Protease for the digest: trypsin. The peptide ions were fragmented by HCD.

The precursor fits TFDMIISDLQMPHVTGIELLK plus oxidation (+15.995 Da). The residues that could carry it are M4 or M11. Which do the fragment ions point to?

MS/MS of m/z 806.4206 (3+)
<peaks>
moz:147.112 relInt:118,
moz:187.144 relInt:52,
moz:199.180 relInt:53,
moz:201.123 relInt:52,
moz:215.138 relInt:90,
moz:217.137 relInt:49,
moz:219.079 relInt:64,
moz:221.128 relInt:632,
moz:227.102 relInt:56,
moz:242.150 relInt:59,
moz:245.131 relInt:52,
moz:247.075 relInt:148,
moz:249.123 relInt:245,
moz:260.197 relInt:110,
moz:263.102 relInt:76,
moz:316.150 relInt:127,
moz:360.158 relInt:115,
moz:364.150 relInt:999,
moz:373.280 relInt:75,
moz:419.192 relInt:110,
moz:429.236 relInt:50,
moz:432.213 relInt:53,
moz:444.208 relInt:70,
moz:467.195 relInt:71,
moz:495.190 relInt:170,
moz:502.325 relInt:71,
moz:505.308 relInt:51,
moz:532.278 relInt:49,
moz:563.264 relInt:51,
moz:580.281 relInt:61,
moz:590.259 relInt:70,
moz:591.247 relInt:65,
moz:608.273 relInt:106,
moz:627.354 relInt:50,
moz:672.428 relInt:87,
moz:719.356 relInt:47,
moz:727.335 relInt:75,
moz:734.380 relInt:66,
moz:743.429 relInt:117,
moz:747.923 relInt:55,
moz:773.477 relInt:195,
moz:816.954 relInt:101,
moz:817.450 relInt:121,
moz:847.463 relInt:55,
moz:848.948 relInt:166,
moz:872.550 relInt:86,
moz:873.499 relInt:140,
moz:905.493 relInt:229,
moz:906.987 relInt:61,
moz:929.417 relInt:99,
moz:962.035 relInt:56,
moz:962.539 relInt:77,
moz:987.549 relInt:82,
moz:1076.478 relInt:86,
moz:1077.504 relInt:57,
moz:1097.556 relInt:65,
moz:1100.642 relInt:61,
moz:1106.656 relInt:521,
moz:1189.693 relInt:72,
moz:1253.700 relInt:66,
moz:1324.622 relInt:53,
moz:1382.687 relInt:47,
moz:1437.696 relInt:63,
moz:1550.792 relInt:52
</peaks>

The modification lies on M11, hence TFDMIISDLQM(ox)PHVTGIELLK. Checked against b4 at 495.190, y15²⁺ at 848.948 and y16²⁺ at 905.493: M11 fits, no fit for M4.

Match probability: 99%
Peak identities: 364.15 b3 | 221.13 a2 | 1106.66 y10 | 249.12 b2 | 905.49 y16²⁺ | 773.48 y7 | 495.19 b4 | 848.95 y15²⁺ | 247.08 int DM | 873.50 y16-CH4SO²⁺ | 316.15 int ISD | 817.45 y15-CH4SO²⁺ isotope | 147.11 y1 | 360.16 int DMI | 260.20 y2 | 608.27 b5 | 816.95 y15-CH4SO²⁺ | 672.43 y6 | 872.55 y8 | 962.54 y17²⁺ isotope | 263.10 int FD | 373.28 y3 | 1189.69 y11-CH4SO | 467.20 a4 | 502.33 y4 | 590.26 b5-H2O | 444.21 int SDLQ | 1253.70 y11 | 219.08 int DM-CO | 580.28 a5 | 242.15 int LQ | 962.04 y17²⁺ | 747.92 y13²⁺ | 201.12 int IS | 187.14 y3²⁺ | 245.13 int MI | 505.31 y9²⁺ | 429.24 int IISD | 627.35 y11²⁺ | 217.14 int MI-CO